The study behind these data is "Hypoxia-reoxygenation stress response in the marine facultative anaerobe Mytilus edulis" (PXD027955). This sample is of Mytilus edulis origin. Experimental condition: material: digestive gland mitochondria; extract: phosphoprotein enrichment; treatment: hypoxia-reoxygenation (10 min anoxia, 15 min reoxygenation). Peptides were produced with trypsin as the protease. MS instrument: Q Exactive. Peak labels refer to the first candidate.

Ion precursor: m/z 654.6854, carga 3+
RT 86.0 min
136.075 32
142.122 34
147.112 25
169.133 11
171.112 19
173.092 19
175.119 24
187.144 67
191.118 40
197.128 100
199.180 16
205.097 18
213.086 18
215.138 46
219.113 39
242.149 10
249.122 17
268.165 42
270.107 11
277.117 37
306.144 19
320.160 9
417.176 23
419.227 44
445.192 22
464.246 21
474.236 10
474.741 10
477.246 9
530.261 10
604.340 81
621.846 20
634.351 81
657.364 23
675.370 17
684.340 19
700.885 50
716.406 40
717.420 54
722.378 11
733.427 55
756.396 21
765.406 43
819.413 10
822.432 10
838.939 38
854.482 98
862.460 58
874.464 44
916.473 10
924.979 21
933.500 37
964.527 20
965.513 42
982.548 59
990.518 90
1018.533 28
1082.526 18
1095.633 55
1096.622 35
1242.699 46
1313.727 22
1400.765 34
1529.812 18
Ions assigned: y1 +K = 147.112; y4 +GSQ = 419.227; y5 +K[Carbamidomethyl] = 604.340; y6 +I = 717.420; y7 +H = 854.482; y8 +Q = 982.548; y9 +L = 1095.633; y10 +F = 1242.699; y10++ = 621.846; y11 +A = 1313.727; y11++ = 657.364; y12 +S = 1400.765; y12++ = 700.885; y13 +E = 1529.812; y13++ = 765.406; y14++ +F = 838.939; y15++ +A = 874.464; y16++ +T = 924.979; b2 +IT = 215.138; y3-NH3++ = 173.092; y8-H2O = 964.527; y8-NH3 = 965.513; y13-H2O++ = 756.396; y16-NH3++ = 916.473; b2-H2O = 197.128; b3-H2O = 268.165; a2 = 187.144; internal AF-CO = 191.118; internal AF = 219.113; internal LQ = 242.149; internal FE-CO = 249.122; internal FE = 277.117; internal SAF = 306.144; internal TAF = 320.160
Candidate peptides:
1. ITAFESAFLQHIK[Carbamidomethyl]GSQK 75%